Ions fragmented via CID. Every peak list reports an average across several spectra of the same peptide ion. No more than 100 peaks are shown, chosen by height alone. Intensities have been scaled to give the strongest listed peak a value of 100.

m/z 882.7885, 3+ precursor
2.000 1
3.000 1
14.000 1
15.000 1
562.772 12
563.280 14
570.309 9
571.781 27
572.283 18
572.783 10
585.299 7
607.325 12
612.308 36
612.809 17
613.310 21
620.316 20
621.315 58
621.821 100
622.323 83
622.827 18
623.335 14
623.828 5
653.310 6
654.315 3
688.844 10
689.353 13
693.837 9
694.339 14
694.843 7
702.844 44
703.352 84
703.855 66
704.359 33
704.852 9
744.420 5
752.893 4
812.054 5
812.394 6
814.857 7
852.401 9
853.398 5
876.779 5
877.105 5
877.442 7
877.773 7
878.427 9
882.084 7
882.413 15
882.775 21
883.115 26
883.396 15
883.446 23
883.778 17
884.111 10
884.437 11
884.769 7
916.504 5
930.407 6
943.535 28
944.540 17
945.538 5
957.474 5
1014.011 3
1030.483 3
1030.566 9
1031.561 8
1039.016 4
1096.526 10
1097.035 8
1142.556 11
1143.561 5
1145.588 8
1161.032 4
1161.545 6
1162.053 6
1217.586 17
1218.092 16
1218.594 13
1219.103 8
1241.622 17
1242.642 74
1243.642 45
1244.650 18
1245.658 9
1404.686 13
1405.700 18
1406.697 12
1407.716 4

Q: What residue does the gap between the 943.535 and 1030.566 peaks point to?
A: A gap of 87.031 fits serine (S), residue mass 87.032.

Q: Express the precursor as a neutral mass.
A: Neutral mass = 3 × (m/z − 1.00728) = 2645.344 Da.

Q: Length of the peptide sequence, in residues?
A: Residues: 25.

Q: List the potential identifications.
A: LVLEDGKDGNTVYPDSPLIGSSEIK
Certainty: 0.99

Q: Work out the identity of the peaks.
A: 621.821 is y12(2+); 703.352 is y13(2+); 622.323 is y12(2+) 13C; 1242.642 is y12; 703.855 is y13(2+) 13C; 621.315 is b12(2+); 1243.642 is y12 13C; 702.844 is b13(2+); 612.308 is b12-H2O(2+); 704.359 is y13(2+) 13C2; 943.535 is y9; 571.781 is b11(2+); 883.115 is parent(3+) 13C; 883.446 is parent(3+) 13C2; 613.310 is b12-H2O(2+) 13C2; 882.775 is parent(3+); 620.316 is y6; 622.827 is y12(2+) 13C2; 1405.700 is y13; 572.283 is b11(2+) 13C; 1244.650 is y12 13C2; 612.809 is b12-H2O(2+) 13C; 944.540 is y9 13C; 883.778 is parent(3+) 13C3; 1217.586 is y23(2+); 1241.622 is b12; 1218.092 is y23(2+) 13C; 623.335 is internal PDSPLI; 694.339 is b13-NH3(2+); 563.280 is b11-H2O(2+) 13C; 1404.686 is b13; 1218.594 is y23(2+) 13C2; 1406.697 is y13 13C; 562.772 is b11-H2O(2+); 1142.556 is b11; 572.783 is b11(2+) 13C2; 1096.526 is y21(2+); 693.837 is b13-H2O(2+); 852.401 is b16(2+); 1030.566 is y10; 1245.658 is y12 13C3; 570.309 is b5; 704.852 is y13(2+) 13C3; 1031.561 is y10 13C; 1145.588 is y11; 1219.103 is y23(2+) 13C3; 1097.035 is y21(2+) 13C; 694.843 is b13-NH3(2+) 13C; 877.773 is parent-H2O(3+) 13C3; 877.442 is parent-H2O(3+) 13C2; 1161.545 is y22(2+) 13C; 1162.053 is y22(2+) 13C2; 812.394 is y23(3+) 13C; 877.105 is parent-H2O(3+) 13C; 957.474 is b18(2+); 812.054 is y23(3+); 1143.561 is b11 13C; 945.538 is y9 13C2; 876.779 is parent-H2O(3+); 1039.016 is y20(2+); 1407.716 is y13 13C2; 752.893 is y14(2+); 1161.032 is y22(2+); 1014.011 is b19(2+)